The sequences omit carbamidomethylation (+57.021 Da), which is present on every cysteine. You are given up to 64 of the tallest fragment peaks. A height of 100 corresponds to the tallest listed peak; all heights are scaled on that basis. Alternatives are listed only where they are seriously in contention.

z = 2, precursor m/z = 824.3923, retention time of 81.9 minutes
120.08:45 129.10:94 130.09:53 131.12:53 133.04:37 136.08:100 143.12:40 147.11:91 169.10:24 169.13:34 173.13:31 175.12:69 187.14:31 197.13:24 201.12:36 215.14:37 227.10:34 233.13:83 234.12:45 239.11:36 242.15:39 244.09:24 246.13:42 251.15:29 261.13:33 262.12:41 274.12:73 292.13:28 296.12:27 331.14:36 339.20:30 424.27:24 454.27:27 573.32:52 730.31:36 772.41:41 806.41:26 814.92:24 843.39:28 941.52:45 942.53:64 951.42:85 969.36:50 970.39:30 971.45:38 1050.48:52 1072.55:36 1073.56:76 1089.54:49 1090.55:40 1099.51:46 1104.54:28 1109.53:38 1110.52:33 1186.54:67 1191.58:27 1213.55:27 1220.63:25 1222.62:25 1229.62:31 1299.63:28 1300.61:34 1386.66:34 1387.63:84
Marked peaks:
* 175.12 = y1
* 730.31 = y6
* 843.39 = y7
* 971.45 = y8
* 1099.51 = y10
* 1186.54 = y11
* 1299.63 = y12
* 1386.66 = y13
* 262.12 = b2
* 331.14 = b3-H2O
* 234.12 = a2
* 120.08 = immonium F
Match: NFSLSGAQIDDNNPR
Certainty: very strong
Molecular formula: C68H106N22O26
Theoretical neutral mass: 1646.7649 Da
Mass error: +3.1 ppm
Protein: Dihydropyrimidinase-related protein 1 (Crmp1, P97427)
Protein's organism: Mus musculus
Precursor neutral mass: 1646.770 Da
Peptide ends: one end was not made by the enzyme

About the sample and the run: Derived from Mus musculus. Recorded for this sample: genotype: wild type. Cleaved with trypsin. Instrument: Q Exactive Plus, HCD.